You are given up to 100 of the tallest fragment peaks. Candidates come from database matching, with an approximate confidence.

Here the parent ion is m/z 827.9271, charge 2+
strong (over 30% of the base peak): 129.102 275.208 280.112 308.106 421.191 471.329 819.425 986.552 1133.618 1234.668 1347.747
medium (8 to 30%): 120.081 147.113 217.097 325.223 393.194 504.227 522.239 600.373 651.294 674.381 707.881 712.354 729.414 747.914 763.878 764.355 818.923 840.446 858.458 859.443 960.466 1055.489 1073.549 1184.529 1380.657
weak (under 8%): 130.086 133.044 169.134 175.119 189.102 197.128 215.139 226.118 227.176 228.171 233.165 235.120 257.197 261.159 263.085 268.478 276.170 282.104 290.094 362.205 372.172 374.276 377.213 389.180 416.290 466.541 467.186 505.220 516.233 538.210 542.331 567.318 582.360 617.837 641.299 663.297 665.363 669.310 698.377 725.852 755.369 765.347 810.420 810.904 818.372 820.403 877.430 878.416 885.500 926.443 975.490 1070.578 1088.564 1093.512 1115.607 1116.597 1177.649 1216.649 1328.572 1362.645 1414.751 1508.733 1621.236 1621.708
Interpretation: C(+57.02)FITFKEEEPVKK
Conf.: confident, 99%
Modified residues: carbamidomethylation on C1
Calculated monoisotopic mass: 1653.8436 Da
Error: -2.4 ppm
Bonds covered: 12 of 12
Protein: Heterogeneous nuclear ribonucleoprotein D0 (HNRNPD, Q14103)
Protein positions: 226-238
Organism: Homo sapiens
Precursor neutral mass: 1653.840 Da
Peak identities:
mz,ion
308.106,b2
280.112,a2
1234.668,y10
129.102,y1-H2O
471.329,y4
275.208,y2
986.552,y8
421.191,b3
1133.618,y9
1347.747,y11
819.425,precursor-H2O^2+ iso1
1184.529,b9
858.458,y7
1380.657,b11
674.381,y11^2+
504.227,b4-H2O
818.923,precursor-H2O^2+
522.239,b4
147.113,y1
1055.489,b8
729.414,y6
600.373,y5
393.194,a3
120.081,imm(F)
325.223,internal PVK
651.294,b5-H2O
840.446,y7-H2O
747.914,y12^2+
926.443,b7
669.310,b5
215.139,internal IT
233.165,internal FI-CO
197.128,internal PV
582.360,y5-H2O
617.837,y10^2+
130.086,y1-NH3
641.299,b10^2+
257.197,y2-H2O
133.044,a1
169.134,internal PV-CO
1115.607,y9-H2O
1216.649,y10-H2O
276.170,internal FK
374.276,y3
1362.645,b11-H2O
1508.733,b12
516.233,internal KEEE
1116.597,y9-NH3
567.318,y9^2+
261.159,internal FI
228.171,internal VK
290.094,b2-H2O
362.205,internal FIT

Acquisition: Biological source: Homo sapiens. Recorded for this sample: run type: fraction series; strain: MHCC97H; material: cells; health: hepatocellular carcinoma; method: Q Exactive, data-dependent LC-MS/MS; fraction: fraction 12. Method used for fragmentation: HCD.